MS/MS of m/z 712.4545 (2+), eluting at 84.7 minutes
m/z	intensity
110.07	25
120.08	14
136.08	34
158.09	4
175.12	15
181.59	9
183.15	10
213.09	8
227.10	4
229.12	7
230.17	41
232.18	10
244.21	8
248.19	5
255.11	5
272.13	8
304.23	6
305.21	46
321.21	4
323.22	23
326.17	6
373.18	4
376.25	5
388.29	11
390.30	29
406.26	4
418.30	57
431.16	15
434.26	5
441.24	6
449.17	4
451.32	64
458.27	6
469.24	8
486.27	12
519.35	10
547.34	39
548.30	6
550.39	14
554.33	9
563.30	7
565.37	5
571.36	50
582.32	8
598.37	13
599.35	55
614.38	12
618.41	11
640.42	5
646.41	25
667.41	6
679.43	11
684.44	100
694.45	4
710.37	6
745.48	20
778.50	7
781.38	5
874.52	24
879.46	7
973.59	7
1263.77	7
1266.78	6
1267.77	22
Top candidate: (+304.21)-LEVVEVK(+304.21)
Probability: 99%
Alternatives: none
PTMs: a TMTpro tag on the N-terminus and a TMTpro tag on K7 | Molecular formula: C53[13C]14H116N10[15N]4O18 | Calculated mass: 1422.8943 Da | Precursor mass error: +0.1 ppm | Share of listed intensity explained: 36% | Backbone bonds with an ion: 6 of 6 | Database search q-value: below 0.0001 | Precursor neutral mass: 1422.894 Da | Order not shown by the fragments: none
Labelled peaks:
451.32,y1
550.39,y2
679.43,y3
778.50,y4
418.30,b1
547.34,b2
646.41,b3
745.48,b4
874.52,b5
973.59,b6
390.30,a1
519.35,a2
618.41,a3
305.21,cleaved tag

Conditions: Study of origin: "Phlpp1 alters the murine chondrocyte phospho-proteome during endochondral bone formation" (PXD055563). The sample originates from Mus musculus. Conditions of this sample: material: chondrocytes; extract: total protein (unenriched); fraction: 05. The protein sample was treated with trypsin for digestion. The mass spectrometer used for acquisition was Orbitrap Fusion Lumos.